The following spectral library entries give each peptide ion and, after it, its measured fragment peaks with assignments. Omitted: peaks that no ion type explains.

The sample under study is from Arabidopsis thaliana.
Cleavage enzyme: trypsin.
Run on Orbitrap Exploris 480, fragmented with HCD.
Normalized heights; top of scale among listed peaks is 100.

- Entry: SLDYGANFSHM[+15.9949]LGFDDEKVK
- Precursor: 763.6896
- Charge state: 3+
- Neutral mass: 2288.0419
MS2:
x: 120.080 ab: 17 id: immonium F, x: 129.102 ab: 41 id: y1-H2O, x: 130.086 ab: 7 id: y1-NH3, x: 136.075 ab: 20 id: immonium Y, x: 147.113 ab: 19 id: y1,
x: 171.112 ab: 6 id: int LG, x: 173.128 ab: 100 id: a2, x: 201.123 ab: 31 id: b2, x: 316.151 ab: 22 id: b3, x: 336.117 ab: 5 id: int DYG,
x: 374.276 ab: 5 id: y3, x: 618.346 ab: 4 id: y5, x: 733.367 ab: 6 id: y6, x: 873.923 ab: 11 id: y16-CH4SO(2+), x: 877.419 ab: 6 id: y15(2+),
x: 905.922 ab: 15 id: y16(2+), x: 937.464 ab: 9 id: y8, x: 955.461 ab: 7 id: y17-CH4SO(2+), x: 987.463 ab: 8 id: y17(2+), x: 1012.966 ab: 10 id: y18-CH4SO(2+),
x: 1044.968 ab: 8 id: y18(2+), x: 1045.468 ab: 12 id: y18(2+)+i, x: 1050.559 ab: 5 id: y9, x: 1197.561 ab: 4 id: y10
END
Posterior probability: 99%